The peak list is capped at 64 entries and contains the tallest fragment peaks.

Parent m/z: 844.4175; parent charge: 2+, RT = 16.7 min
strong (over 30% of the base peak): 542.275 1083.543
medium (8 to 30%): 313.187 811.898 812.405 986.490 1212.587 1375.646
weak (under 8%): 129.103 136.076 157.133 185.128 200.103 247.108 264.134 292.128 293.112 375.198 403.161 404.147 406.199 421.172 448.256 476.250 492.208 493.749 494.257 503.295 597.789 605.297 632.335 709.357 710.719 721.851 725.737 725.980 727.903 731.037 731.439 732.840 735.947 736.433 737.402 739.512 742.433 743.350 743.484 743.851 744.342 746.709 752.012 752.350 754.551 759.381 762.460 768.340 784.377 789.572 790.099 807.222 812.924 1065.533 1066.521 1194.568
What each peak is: 375.198 y3 +RAE; 503.295 y4 +K; 632.335 y5 +E; 986.490 y8 +PQE; 493.749 y8²⁺; 1083.543 y9 +P; 542.275 y9²⁺; 1212.587 y10 +E; 1375.646 y11 +Y; 185.128 b2 +LA; 313.187 b3 +Q; 476.250 b4 +Y; 605.297 b5 +E; 1065.533 y9-H2O; 1066.521 y9-NH3; 1194.568 y10-H2O; 597.789 y10-H2O²⁺; 743.350 y12-H2O²⁺; 743.851 y12-NH3²⁺; 157.133 a2; 448.256 a4; 200.103 AQ internal; 264.134 QY-CO internal; 292.128 QY internal; 293.112 YE internal; 403.161 QYE-H2O internal; 421.172 QYE internal; 492.208 AQYE internal; 136.076 immonium Y
Sequence: LAQYEPPQEEKRAE
P(correct): 0.99
Other possibilities: none in contention
Modifications: none; Precursor error: -0.5 ppm; Matched intensity: 69%; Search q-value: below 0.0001; From protein: c-Myc-binding protein (MYCBP, Q99417); Location: 90-103; Taxon: Homo sapiens; Precursor neutral mass: 1686.820 Da; Order not shown by the fragments: L1-A2, P7-E9, R12-E14

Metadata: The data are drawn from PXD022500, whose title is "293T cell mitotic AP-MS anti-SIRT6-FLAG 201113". The sample was prepared from Homo sapiens. Sample conditions: strain: HEK293T; material: cells; treatment: paclitaxel (mitotic arrest); time: mitosis; medium: DMEM with 10% fetal bovine serum; extract: anti-FLAG immunoprecipitation, in-gel digest. The sample was digested using trypsin. Tandem mass spectra were obtained on Q Exactive HF by means of HCD fragmentation.